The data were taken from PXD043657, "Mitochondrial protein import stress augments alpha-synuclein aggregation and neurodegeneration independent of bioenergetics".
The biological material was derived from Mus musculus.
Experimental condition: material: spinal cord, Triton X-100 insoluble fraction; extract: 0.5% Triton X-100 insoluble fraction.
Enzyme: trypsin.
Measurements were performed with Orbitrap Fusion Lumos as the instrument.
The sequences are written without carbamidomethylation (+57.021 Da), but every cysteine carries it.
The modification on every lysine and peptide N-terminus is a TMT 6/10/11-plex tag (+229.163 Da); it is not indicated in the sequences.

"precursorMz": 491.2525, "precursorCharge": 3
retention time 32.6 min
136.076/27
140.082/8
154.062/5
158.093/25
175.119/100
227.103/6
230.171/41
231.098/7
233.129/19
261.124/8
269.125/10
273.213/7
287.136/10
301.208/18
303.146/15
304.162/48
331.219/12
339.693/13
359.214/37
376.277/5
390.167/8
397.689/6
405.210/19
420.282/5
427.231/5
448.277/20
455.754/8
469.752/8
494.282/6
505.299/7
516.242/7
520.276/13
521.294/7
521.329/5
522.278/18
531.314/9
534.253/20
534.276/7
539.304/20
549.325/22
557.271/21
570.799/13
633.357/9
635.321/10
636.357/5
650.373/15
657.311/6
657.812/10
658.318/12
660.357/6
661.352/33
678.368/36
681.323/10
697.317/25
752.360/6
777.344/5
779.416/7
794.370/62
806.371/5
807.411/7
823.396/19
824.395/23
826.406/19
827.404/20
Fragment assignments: 175.119 = y_1, 304.162 = y_2, 405.210 = y_3, 534.253 = y_4, 697.317 = y_5, 794.370 = y_6, 397.689 = y_6++, 557.271 = y_8++, 359.214 = b_1, 522.278 = b_2, 339.693 = b_3++, 469.752 = b_5++, 534.276 = b_6++, 158.093 = y_1-NH3, 287.136 = y_2-NH3, 516.242 = y_4-H2O, 777.344 = y_6-NH3, 661.352 = b_3-NH3, 331.219 = a_1, 494.282 = a_2, 231.098 = int. ET, 233.129 = int. PY-CO, 261.124 = int. PY, 390.167 = int. PYE, 136.076 = Y immonium, 230.171 = intact tag
Leading candidate: EYRPYETER
Conf.: 0.99
Modifications: only the fixed ones; Formula: C62[13C]4H99N16[15N]O21; Calculated monoisotopic mass: 1470.7306 Da; Matched intensity: 58%; Protein: Intracellular hyaluronan-binding protein 4 (Habp4, Q9JKS5); Protein positions: 149-157; Taxon: Mus musculus; Observed mass: 1470.736 Da